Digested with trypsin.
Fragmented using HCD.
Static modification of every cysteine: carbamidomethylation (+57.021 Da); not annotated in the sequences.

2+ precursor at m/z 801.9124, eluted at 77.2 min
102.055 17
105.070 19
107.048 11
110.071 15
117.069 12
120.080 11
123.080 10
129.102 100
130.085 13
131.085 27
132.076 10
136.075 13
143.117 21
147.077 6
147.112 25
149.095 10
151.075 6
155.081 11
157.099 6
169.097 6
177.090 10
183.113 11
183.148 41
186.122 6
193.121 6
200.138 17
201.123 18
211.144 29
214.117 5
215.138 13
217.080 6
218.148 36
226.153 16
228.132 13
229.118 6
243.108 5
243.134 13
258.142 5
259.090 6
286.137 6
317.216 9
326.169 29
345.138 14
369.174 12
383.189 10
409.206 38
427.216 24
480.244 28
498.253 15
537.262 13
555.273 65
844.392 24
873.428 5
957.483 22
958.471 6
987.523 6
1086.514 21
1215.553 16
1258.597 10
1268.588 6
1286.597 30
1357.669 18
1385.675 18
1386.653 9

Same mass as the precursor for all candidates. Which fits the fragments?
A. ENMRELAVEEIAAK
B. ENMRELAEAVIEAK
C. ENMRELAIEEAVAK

Best fit: C

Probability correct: 0.99
Marked peaks:
102.055	a(1)+
129.102	y(1)-H2O+
130.085	y(1)-NH3+
147.112	y(1)+
200.138	y(2)-H2O+
201.123	y(2)-NH3+
218.148	y(2)+
317.216	y(3)+
844.392	b(7)+
957.483	b(8)+
1086.514	b(9)+
1215.553	b(10)+
1258.597	a(11)+
1268.588	b(11)-H2O+
1286.597	b(11)+
1357.669	a(12)+
1385.675	b(12)+